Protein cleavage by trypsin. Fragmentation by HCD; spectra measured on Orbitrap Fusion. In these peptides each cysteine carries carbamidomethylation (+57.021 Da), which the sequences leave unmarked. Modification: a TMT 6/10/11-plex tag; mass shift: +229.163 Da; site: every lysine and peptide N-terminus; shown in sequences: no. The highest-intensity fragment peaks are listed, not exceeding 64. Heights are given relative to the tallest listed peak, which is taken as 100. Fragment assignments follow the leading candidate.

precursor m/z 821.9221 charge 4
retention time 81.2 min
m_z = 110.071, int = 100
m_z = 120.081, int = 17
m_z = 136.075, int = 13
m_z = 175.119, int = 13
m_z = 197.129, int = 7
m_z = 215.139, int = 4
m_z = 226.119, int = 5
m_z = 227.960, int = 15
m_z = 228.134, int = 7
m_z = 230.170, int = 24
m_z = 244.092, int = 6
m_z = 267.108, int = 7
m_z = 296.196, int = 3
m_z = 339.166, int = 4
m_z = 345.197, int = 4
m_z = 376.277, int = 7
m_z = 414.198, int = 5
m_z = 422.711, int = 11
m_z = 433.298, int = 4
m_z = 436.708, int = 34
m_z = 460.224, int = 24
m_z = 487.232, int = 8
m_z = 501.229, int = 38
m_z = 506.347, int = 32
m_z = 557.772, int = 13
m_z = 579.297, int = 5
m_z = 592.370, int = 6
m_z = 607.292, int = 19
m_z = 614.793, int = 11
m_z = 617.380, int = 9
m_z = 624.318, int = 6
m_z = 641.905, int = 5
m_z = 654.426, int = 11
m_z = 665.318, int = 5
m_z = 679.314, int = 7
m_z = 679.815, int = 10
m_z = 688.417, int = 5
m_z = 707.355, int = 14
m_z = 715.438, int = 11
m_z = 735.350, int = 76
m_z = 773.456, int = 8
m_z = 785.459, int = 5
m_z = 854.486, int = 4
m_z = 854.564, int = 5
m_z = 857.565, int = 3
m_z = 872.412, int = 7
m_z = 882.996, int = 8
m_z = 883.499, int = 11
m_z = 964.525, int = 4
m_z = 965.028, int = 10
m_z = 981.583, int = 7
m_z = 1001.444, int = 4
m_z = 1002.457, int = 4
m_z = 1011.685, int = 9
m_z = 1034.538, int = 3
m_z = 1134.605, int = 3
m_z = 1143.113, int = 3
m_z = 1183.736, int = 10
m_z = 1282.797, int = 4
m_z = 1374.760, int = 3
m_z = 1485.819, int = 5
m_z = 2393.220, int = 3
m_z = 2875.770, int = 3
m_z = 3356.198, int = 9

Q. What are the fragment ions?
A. 175.12 = y1, 654.43 = y6, 1011.69 = y7, 506.35 = y7++, 1183.74 = y9, 592.37 = y9++, 1282.80 = y10, 641.91 = y10++, 715.44 = y11++, 854.49 = y13++, 883.00 = y14++, 964.53 = y15++, 345.20 = b1, 460.22 = b2, 607.29 = b3, 735.35 = b4, 872.41 = b5, 436.71 = b5++, 1001.44 = b6, 501.23 = b6++, 557.77 = b7++, 614.79 = b8++, 679.31 = b9++, 579.30 = a3, 707.36 = a4, 197.13 = internal PV, 228.13 = internal LN, 244.09 = internal NE, 267.11 = internal HE, 296.20 = internal PVV, 110.07 = imm(H), 120.08 = imm(F), 136.08 = imm(Y), 230.17 = intact tag, 679.82 = b9++ 13C, 883.50 = y14++ 13C

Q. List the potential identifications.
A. DDFQHELNEYGYDFVGDKPVVLAR
Confidence: 0.99

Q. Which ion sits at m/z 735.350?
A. m/z: 735.350 | Ion: b4 | Description: the first 4 residues (DDFQ), charge 1+

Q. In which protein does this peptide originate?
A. Protein disulfide-isomerase (Q9TWZ1), residues 296 to 319; the same sequence is also encoded elsewhere (other genes: 1).